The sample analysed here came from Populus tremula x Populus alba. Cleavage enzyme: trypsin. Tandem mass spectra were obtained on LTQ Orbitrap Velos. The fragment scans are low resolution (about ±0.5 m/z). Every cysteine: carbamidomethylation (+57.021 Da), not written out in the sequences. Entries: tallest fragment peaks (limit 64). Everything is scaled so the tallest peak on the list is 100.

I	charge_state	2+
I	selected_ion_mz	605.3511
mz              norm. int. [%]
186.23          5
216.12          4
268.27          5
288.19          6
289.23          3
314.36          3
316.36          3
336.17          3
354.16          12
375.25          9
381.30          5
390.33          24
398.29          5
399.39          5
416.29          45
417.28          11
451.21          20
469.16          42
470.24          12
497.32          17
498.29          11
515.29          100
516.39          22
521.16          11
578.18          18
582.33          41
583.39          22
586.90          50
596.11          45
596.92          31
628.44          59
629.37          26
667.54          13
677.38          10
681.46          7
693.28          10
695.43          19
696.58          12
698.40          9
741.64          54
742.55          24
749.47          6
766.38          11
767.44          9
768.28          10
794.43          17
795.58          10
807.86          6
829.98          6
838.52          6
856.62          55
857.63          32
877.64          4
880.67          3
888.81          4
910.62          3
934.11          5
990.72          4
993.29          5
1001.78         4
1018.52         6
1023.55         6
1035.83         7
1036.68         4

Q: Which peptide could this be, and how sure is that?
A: (-17.03)-QGGKDLLVQLR
Confidence in the match: 99%

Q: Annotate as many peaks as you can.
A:
y4 515.29
y5 628.44
y7 856.62
y6 741.64
y3 416.29
prec-H2O^2 596.11
b5 469.16
b6 582.33
y7 iso1 857.63
y5 iso1 629.37
y6 iso1 742.55
y4 iso1 516.39
b5-H2O 451.21
b7 695.43
b8 794.43
y4-H2O 497.32
b4 354.16
b5 iso1 470.24
y3 iso1 417.28
b7-H2O 677.38
b8 iso1 795.58
y2 288.19
y7-H2O 838.52
b10-NH3 1018.52
y3-H2O 398.29
b4-H2O 336.17

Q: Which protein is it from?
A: Phospholipase D (POPTR_003G032800, A0A2K2B0V7, Populus trichocarpa), residues 429 to 439; number of other genes with the same peptide: 9.

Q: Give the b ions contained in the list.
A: b4, b5, b6, b7 and b8.

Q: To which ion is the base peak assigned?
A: The peak at m/z 515.29 is the ion y4, which here means the last 4 residues (VQLR), charge 1+.